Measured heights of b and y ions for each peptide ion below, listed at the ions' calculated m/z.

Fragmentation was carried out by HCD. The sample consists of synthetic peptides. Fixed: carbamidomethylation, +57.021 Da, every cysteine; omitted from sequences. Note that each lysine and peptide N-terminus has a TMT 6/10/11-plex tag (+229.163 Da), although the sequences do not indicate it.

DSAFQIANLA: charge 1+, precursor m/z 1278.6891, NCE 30
picco 345.197 int. 0.140 [b(1)+]; picco 432.229 int. 0.080 [b(2)+]; picco 503.266 int. 0.210 [b(3)+]; picco 629.362 int. 0.020 [y(6)+]; picco 650.335 int. 0.340 [b(4)+]; picco 778.393 int. 1.000 [b(5)+]
picco 891.477 int. 0.920 [b(6)+]; picco 962.514 int. 0.640 [b(7)+]; picco 1076.557 int. 0.630 [b(8)+]; picco 1189.641 int. 0.610 [b(9)+]

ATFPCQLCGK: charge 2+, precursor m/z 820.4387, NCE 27
picco 301.207 int. 0.420 [b(1)+]; picco 376.276 int. 0.110 [y(1)+]; picco 402.255 int. 0.470 [b(2)+]; picco 433.297 int. 0.220 [y(2)+]; picco 546.281 int. 0.280 [y(7)++]; picco 549.323 int. 1.000 [b(3)+]
picco 593.328 int. 0.260 [y(3)+]; picco 619.815 int. 0.110 [y(8)++]; picco 646.376 int. 0.030 [b(4)+]; picco 670.339 int. 0.030 [y(9)++]; picco 706.412 int. 0.140 [y(4)+]; picco 806.407 int. 0.060 [b(5)+]
picco 834.471 int. 0.070 [y(5)+]; picco 934.465 int. 0.100 [b(6)+]; picco 994.501 int. 0.060 [y(6)+]; picco 1047.549 int. 0.100 [b(7)+]; picco 1091.554 int. 0.860 [y(7)+]; picco 1207.580 int. 0.050 [b(8)+]
picco 1238.622 int. 0.130 [y(8)+]; picco 1264.602 int. 0.020 [b(9)+]; picco 1339.670 int. 0.140 [y(9)+]

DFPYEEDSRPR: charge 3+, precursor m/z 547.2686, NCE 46
picco 175.119 int. 0.260 [y(1)+]; picco 214.640 int. 0.020 [y(3)++]; picco 258.156 int. 0.550 [y(4)++]; picco 272.172 int. 0.450 [y(2)+]; picco 315.670 int. 0.040 [y(5)++]; picco 345.197 int. 0.910 [b(1)+]
picco 380.191 int. 0.030 [y(6)++]; picco 428.273 int. 0.010 [y(3)+]; picco 444.712 int. 0.010 [y(7)++]; picco 492.266 int. 1.000 [b(2)+]; picco 515.305 int. 0.090 [y(4)+]; picco 526.244 int. 0.020 [y(8)++]
picco 574.770 int. 0.070 [y(9)++]; picco 589.318 int. 0.100 [b(3)+]; picco 630.332 int. 0.020 [y(5)+]; picco 648.304 int. 0.020 [y(10)++]; picco 752.382 int. 0.070 [b(4)+]; picco 759.374 int. 0.020 [y(6)+]
picco 881.424 int. 0.030 [b(5)+]; picco 888.417 int. 0.010 [y(7)+]; picco 1010.467 int. 0.010 [b(6)+]; picco 1051.480 int. 0.020 [y(8)+]

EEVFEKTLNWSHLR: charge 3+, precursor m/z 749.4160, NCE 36
picco 175.119 int. 1.000 [y(1)+]; picco 288.203 int. 0.116 [y(2)+]; picco 359.213 int. 0.349 [b(1)+]; picco 425.262 int. 0.116 [y(3)+]; picco 488.255 int. 0.442 [b(2)+]; picco 512.294 int. 0.163 [y(4)+]
picco 587.324 int. 0.302 [b(3)+]; picco 610.850 int. 0.186 [b(6)++]; picco 661.374 int. 0.209 [b(7)++]; picco 692.407 int. 0.372 [y(9)++]; picco 698.373 int. 0.209 [y(5)+]; picco 717.916 int. 0.698 [b(8)++]
picco 734.392 int. 0.209 [b(4)+]; picco 756.928 int. 0.070 [y(10)++]; picco 774.937 int. 0.512 [b(9)++]; picco 812.416 int. 0.209 [y(6)+]; picco 830.462 int. 0.209 [y(11)++]; picco 863.435 int. 0.256 [b(5)+]
picco 867.977 int. 0.233 [b(10)++]; picco 879.996 int. 0.256 [y(12)++]; picco 911.493 int. 0.465 [b(11)++]; picco 925.500 int. 0.233 [y(7)+]; picco 944.518 int. 0.256 [y(13)++]; picco 980.022 int. 0.186 [b(12)++]
picco 1026.548 int. 0.233 [y(8)+]; picco 1036.564 int. 0.512 [b(13)++]; picco 1383.806 int. 0.047 [y(9)+]; picco 1659.917 int. 0.047 [y(11)+]

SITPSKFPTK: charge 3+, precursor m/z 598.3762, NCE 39
picco 287.692 int. 0.030 [y(3)++]; picco 317.202 int. 0.570 [b(1)+]; picco 376.276 int. 0.370 [y(1)+]; picco 430.286 int. 0.450 [b(2)+]; picco 477.323 int. 0.110 [y(2)+]; picco 531.334 int. 0.500 [b(3)+]
picco 536.842 int. 0.410 [b(6)++]; picco 539.855 int. 0.060 [y(5)++]; picco 574.376 int. 1.000 [y(3)+]; picco 583.371 int. 0.080 [y(6)++]; picco 610.376 int. 0.350 [b(7)++]; picco 631.897 int. 0.630 [y(7)++]
picco 658.903 int. 0.010 [b(8)++]; picco 682.421 int. 0.220 [y(8)++]; picco 709.426 int. 0.050 [b(9)++]; picco 715.419 int. 0.050 [b(5)+]; picco 721.445 int. 0.240 [y(4)+]; picco 738.963 int. 0.080 [y(9)++]
picco 1072.677 int. 0.020 [b(6)+]; picco 1165.734 int. 0.020 [y(6)+]; picco 1219.745 int. 0.010 [b(7)+]; picco 1262.787 int. 0.060 [y(7)+]

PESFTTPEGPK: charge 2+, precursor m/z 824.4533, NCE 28
picco 376.276 int. 0.110 [y(1)+]; picco 456.266 int. 0.420 [b(2)+]; picco 473.328 int. 0.310 [y(2)+]; picco 530.350 int. 0.890 [y(3)+]; picco 543.298 int. 0.210 [b(3)+]; picco 659.393 int. 0.050 [y(4)+]
picco 690.366 int. 0.210 [b(4)+]; picco 756.445 int. 1.000 [y(5)+]; picco 791.414 int. 0.260 [b(5)+]; picco 857.493 int. 0.210 [y(6)+]; picco 892.461 int. 0.520 [b(6)+]; picco 958.541 int. 0.190 [y(7)+]
picco 1105.609 int. 0.060 [y(8)+]; picco 1118.557 int. 0.240 [b(8)+]; picco 1175.578 int. 0.080 [b(9)+]; picco 1192.641 int. 0.130 [y(9)+]

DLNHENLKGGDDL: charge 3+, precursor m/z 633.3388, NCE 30
picco 132.102 int. 0.020 [y(1)+]; picco 247.129 int. 0.050 [y(2)+]; picco 345.197 int. 0.170 [b(1)+]; picco 355.195 int. 0.820 [b(4)++]; picco 419.716 int. 0.940 [b(5)++]; picco 458.281 int. 0.120 [b(2)+]
picco 476.199 int. 0.030 [y(5)+]; picco 476.738 int. 0.800 [b(6)++]; picco 533.280 int. 0.200 [b(7)++]; picco 572.324 int. 1.000 [b(3)+]; picco 663.846 int. 0.120 [y(10)++]; picco 709.383 int. 0.200 [b(4)+]
picco 711.909 int. 0.100 [b(8)++]; picco 777.410 int. 0.030 [y(12)++]; picco 826.444 int. 0.030 [b(11)++]; picco 833.457 int. 0.410 [y(6)+]; picco 838.426 int. 0.040 [b(5)+]; picco 946.541 int. 0.190 [y(7)+]
picco 1060.584 int. 0.370 [y(8)+]; picco 1189.626 int. 0.090 [y(9)+]

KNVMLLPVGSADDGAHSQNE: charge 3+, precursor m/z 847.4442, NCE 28
picco 400.773 int. 0.062 [b(3)++]; picco 466.294 int. 0.156 [b(4)++]; picco 522.836 int. 0.469 [b(5)++]; picco 579.378 int. 1.000 [b(6)++]; picco 587.428 int. 0.062 [b(1)+]; picco 614.253 int. 0.062 [y(5)+]
picco 677.438 int. 0.094 [b(8)++]; picco 692.292 int. 0.125 [y(14)++]; picco 705.949 int. 0.062 [b(9)++]; picco 742.311 int. 0.062 [y(7)+]; picco 749.465 int. 0.031 [b(10)++]; picco 900.010 int. 0.062 [b(13)++]
picco 928.521 int. 0.031 [b(14)++]; picco 964.040 int. 0.062 [b(15)++]; picco 1044.664 int. 0.062 [b(5)+]; picco 1157.748 int. 0.125 [b(6)+]; picco 1187.456 int. 0.062 [y(12)+]; picco 1383.577 int. 0.125 [y(14)+]

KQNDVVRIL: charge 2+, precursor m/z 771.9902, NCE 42
picco 245.186 int. 0.030 [y(2)+]; picco 401.287 int. 0.080 [y(3)+]; picco 472.782 int. 1.000 [b(4)++]; picco 500.355 int. 0.060 [y(4)+]; picco 522.316 int. 0.290 [b(5)++]; picco 571.850 int. 0.170 [b(6)++]
picco 587.428 int. 0.120 [b(1)+]; picco 599.424 int. 0.480 [y(5)+]; picco 649.901 int. 0.160 [b(7)++]; picco 706.443 int. 0.030 [b(8)++]; picco 714.451 int. 0.050 [y(6)+]; picco 828.494 int. 0.030 [y(7)+]
picco 829.530 int. 0.050 [b(3)+]; picco 944.557 int. 0.290 [b(4)+]; picco 956.552 int. 0.050 [y(8)+]; picco 1043.625 int. 0.050 [b(5)+]; picco 1142.693 int. 0.050 [b(6)+]

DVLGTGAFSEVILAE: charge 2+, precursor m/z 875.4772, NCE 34
picco 148.060 int. 0.080 [y(1)+]; picco 219.098 int. 0.140 [y(2)+]; picco 332.182 int. 0.030 [y(3)+]; picco 345.197 int. 0.070 [b(1)+]; picco 444.266 int. 0.090 [b(2)+]; picco 557.350 int. 0.230 [b(3)+]
picco 614.371 int. 0.110 [b(4)+]; picco 715.419 int. 0.170 [b(5)+]; picco 772.440 int. 0.320 [b(6)+]; picco 843.477 int. 1.000 [b(7)+]; picco 990.546 int. 0.410 [b(8)+]; picco 1077.578 int. 0.120 [b(9)+]
picco 1206.620 int. 0.630 [b(10)+]; picco 1305.689 int. 0.250 [b(11)+]; picco 1306.689 int. 0.140 [y(13)+]; picco 1418.773 int. 0.080 [b(12)+]

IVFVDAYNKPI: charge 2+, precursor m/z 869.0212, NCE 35
picco 229.155 int. 0.080 [y(2)+]; picco 343.254 int. 1.000 [b(1)+]; picco 442.323 int. 0.710 [b(2)+]; picco 586.413 int. 0.170 [y(3)+]; picco 589.391 int. 0.420 [b(3)+]; picco 688.460 int. 0.200 [b(4)+]
picco 700.456 int. 0.150 [y(4)+]; picco 754.948 int. 0.530 [b(9)++]; picco 803.486 int. 0.460 [b(5)+]; picco 863.519 int. 0.100 [y(5)+]; picco 874.524 int. 0.170 [b(6)+]; picco 934.556 int. 0.220 [y(6)+]
picco 1037.587 int. 0.080 [b(7)+]; picco 1049.583 int. 0.120 [y(7)+]; picco 1148.651 int. 0.080 [y(8)+]; picco 1151.630 int. 0.080 [b(8)+]; picco 1295.720 int. 0.100 [y(9)+]; picco 1394.788 int. 0.080 [y(10)+]

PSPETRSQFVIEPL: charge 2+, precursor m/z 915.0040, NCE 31
picco 132.102 int. 0.140 [y(1)+]; picco 229.155 int. 1.000 [y(2)+]; picco 358.197 int. 0.030 [y(3)+]; picco 414.255 int. 0.030 [b(2)+]; picco 492.769 int. 0.020 [b(7)++]; picco 556.799 int. 0.300 [b(8)++]
picco 570.350 int. 0.010 [y(5)+]; picco 630.333 int. 0.760 [b(9)++]; picco 640.350 int. 0.030 [b(4)+]; picco 679.867 int. 0.860 [b(10)++]; picco 736.409 int. 0.400 [b(11)++]; picco 800.930 int. 0.730 [b(12)++]
picco 849.457 int. 0.050 [b(13)++]; picco 897.499 int. 0.040 [b(6)+]; picco 1112.590 int. 0.060 [b(8)+]; picco 1259.658 int. 0.070 [b(9)+]; picco 1358.727 int. 0.100 [b(10)+]; picco 1471.811 int. 0.070 [b(11)+]
picco 1600.853 int. 0.150 [b(12)+]

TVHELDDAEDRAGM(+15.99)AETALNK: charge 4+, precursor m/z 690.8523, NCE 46
picco 284.176 int. 0.370 [b(3)++]; picco 331.218 int. 0.360 [b(1)+]; picco 348.698 int. 0.260 [b(4)++]; picco 376.276 int. 0.230 [y(1)+]; picco 405.240 int. 0.040 [b(5)++]; picco 430.286 int. 1.000 [b(2)+]
picco 462.753 int. 0.070 [b(6)++]; picco 490.319 int. 0.510 [y(2)+]; picco 520.267 int. 0.100 [b(7)++]; picco 555.785 int. 0.040 [b(8)++]; picco 567.345 int. 0.340 [b(3)+]; picco 603.403 int. 0.210 [y(3)+]
picco 674.440 int. 0.100 [y(4)+]; picco 677.820 int. 0.010 [b(10)++]; picco 696.388 int. 0.140 [b(4)+]; picco 755.870 int. 0.020 [b(11)++]; picco 775.488 int. 0.060 [y(5)+]; picco 809.472 int. 0.020 [b(5)+]
picco 819.900 int. 0.040 [b(13)++]; picco 904.530 int. 0.020 [y(6)+]; picco 924.499 int. 0.060 [b(6)+]; picco 975.567 int. 0.020 [y(7)+]; picco 1039.526 int. 0.060 [b(7)+]; picco 1110.563 int. 0.020 [b(8)+]
picco 1239.605 int. 0.020 [b(9)+]; picco 1354.632 int. 0.040 [b(10)+]